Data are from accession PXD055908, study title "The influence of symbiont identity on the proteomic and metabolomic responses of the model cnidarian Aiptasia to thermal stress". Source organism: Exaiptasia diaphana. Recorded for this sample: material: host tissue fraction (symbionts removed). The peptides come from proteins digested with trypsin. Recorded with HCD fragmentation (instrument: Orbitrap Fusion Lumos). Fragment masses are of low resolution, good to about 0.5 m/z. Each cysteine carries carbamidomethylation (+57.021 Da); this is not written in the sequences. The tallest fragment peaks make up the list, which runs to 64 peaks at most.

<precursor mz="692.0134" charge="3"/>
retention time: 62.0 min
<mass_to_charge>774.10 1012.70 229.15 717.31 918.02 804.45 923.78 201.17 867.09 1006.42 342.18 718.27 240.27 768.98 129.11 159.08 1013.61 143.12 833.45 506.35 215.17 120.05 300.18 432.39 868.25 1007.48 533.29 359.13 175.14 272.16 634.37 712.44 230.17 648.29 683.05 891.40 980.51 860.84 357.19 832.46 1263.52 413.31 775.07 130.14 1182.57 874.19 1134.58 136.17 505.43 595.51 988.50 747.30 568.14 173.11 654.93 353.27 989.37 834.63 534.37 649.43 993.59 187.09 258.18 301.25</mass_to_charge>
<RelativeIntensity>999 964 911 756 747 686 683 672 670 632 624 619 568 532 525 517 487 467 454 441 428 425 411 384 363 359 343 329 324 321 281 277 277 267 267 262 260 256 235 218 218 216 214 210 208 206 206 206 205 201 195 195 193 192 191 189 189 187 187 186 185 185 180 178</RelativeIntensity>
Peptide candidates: {"VELWLGLEKDQDDWTAR": "99%"}
Modified residues: none | Chemical formula: C93H140N24O30 | Theoretical neutral mass: 2073.0167 Da | Mass error: +0.8 ppm | Explained intensity: 36% | Species: Exaiptasia diaphana | Precursor neutral mass: 2073.018 Da | Order taken from the database: V1-E2, G6-L7, Q11-D12, W14-A16
Fragment matches: 159.08 W immonium, 175.14 y(1), 201.17 a(2), 229.15 b(2), 342.18 b(3), 533.29 y(4), 568.14 y(9) 2+, 648.29 y(5), 717.31 y(12) 2+, 774.10 y(13) 2+, 867.09 y(14) 2+, 891.40 y(7), 923.78 y(15) 2+, 1006.42 y(8), 1007.48 y(8) M+1, 1134.58 y(9), 1263.52 y(10)